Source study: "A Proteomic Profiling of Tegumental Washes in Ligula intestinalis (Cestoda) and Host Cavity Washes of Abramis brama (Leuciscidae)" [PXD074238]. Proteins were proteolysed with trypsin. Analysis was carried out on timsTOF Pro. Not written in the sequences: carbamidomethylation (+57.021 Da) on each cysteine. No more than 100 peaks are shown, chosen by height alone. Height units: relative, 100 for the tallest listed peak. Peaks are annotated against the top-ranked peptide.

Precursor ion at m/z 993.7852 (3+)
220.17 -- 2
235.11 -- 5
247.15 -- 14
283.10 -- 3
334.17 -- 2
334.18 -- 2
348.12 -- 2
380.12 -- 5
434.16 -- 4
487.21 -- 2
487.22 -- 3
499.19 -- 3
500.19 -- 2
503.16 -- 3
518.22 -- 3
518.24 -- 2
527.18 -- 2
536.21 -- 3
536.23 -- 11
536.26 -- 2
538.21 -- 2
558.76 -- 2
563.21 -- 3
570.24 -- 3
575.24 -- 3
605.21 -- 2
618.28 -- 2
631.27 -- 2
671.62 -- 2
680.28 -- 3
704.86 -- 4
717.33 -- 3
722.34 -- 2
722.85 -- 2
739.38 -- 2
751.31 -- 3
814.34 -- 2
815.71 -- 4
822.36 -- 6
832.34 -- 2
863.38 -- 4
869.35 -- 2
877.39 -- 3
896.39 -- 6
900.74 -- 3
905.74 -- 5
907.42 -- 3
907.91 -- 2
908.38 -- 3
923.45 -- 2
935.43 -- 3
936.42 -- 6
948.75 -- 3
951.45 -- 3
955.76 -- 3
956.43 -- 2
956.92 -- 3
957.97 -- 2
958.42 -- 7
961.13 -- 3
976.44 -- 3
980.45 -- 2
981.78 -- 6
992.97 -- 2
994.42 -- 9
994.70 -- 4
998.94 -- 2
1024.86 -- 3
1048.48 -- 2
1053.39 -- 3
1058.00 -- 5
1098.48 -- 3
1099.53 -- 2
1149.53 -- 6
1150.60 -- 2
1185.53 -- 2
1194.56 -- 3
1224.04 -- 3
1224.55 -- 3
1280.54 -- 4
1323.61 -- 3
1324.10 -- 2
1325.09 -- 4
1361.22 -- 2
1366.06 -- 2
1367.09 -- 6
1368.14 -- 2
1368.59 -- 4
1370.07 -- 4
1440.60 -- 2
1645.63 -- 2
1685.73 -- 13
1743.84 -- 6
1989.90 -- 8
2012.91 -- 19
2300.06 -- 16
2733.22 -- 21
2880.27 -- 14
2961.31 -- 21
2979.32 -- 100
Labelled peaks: nothing assigned
Peptide matches: not identified
Measured neutral mass: 2978.334 Da